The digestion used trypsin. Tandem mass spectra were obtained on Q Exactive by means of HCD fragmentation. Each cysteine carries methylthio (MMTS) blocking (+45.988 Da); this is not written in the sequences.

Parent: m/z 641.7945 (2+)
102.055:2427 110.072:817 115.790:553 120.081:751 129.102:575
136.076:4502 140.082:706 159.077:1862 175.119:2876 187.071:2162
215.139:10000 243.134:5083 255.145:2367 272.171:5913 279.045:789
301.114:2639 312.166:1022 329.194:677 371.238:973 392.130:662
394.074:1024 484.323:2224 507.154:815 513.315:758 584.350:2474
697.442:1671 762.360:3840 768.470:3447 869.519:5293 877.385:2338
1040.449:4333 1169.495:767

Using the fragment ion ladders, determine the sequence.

A precursor at m/z 641.7945 with charge 2+ means a neutral mass of 1281.574 Da.

With water plus a proton (19.018) as the starting point, the y ladder from the C-terminus reads:
y1 175.119: +156.101 = R
y2 272.171: +97.052 = P
y3 371.238: +99.067 = V
y4 484.323: +113.085 = L/I
y6 762.360: +278.037 = a gap consistent with C(+45.99) + E
y7 877.385: +115.025 = D
y8 1040.449: +163.064 = Y
y9 1169.495: +129.046 = E
How far from the last y ion to MH+? 113.09 = L/I

What the steps support is LEYD[278.037 Da]LVPR; they leave the rest open. L = Leu or Ile.

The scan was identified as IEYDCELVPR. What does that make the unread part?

278.037: C[Methylthio]E, 278.039 by calculation
Its calculated mass is 1281.573 Da, and the precursor gives 1281.574.

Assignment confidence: 99%
Peaks accounted for: y1 175.119, y2 272.171, y3 371.238, y4 484.323, y6 762.360, y7 877.385, y8 1040.449, y9 1169.495, b2 243.134, y2-NH3 255.145, a2 215.139, int. CE 279.045, int. CEL 392.130, int. DCE 394.074, int. DCEL 507.154, Imm-E 102.055, Imm-Y 136.076